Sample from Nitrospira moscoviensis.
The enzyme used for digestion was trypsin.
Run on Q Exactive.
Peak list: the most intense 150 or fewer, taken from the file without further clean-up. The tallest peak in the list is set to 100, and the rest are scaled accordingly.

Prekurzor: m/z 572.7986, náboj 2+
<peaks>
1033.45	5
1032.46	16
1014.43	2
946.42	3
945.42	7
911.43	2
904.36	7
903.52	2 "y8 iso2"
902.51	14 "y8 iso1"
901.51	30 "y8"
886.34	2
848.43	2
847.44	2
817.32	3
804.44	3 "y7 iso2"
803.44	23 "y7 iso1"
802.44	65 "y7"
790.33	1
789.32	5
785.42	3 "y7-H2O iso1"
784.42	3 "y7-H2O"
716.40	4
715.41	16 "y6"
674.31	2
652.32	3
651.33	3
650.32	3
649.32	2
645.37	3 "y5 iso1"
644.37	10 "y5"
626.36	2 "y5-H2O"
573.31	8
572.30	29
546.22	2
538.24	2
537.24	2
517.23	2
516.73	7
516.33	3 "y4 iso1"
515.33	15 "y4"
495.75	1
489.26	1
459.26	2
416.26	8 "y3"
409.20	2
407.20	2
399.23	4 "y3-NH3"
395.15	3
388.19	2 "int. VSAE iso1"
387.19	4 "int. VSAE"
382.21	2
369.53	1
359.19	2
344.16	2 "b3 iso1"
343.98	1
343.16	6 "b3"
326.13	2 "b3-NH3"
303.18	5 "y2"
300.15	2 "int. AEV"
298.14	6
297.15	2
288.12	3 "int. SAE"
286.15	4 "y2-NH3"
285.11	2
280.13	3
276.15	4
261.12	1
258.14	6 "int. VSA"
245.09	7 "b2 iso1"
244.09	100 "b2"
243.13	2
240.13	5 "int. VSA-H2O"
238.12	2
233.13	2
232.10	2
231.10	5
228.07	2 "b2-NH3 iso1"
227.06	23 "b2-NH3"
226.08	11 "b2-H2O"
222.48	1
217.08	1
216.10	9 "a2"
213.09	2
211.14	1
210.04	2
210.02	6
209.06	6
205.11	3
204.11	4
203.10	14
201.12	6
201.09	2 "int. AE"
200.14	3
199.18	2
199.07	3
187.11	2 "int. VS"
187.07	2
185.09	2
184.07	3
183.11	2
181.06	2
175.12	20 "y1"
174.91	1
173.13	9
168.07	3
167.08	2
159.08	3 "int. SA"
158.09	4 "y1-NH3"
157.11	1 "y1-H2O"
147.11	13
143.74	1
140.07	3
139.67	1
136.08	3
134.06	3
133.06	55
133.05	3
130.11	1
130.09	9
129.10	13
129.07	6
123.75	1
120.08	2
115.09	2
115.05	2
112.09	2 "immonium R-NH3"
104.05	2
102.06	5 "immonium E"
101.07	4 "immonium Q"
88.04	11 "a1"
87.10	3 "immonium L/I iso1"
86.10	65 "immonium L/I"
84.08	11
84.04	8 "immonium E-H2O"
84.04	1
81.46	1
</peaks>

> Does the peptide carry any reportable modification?
Modifications to report: none.

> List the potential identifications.
DQVSAEVLQR [very strong]

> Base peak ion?
m/z 244.09: b2, the first 2 residues (DQ), charge 1+.

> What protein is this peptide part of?
Putative Efflux transporter, membrane fusion protein (NITMOv2_4292, A0A0K2GIH5), residues 261 to 270.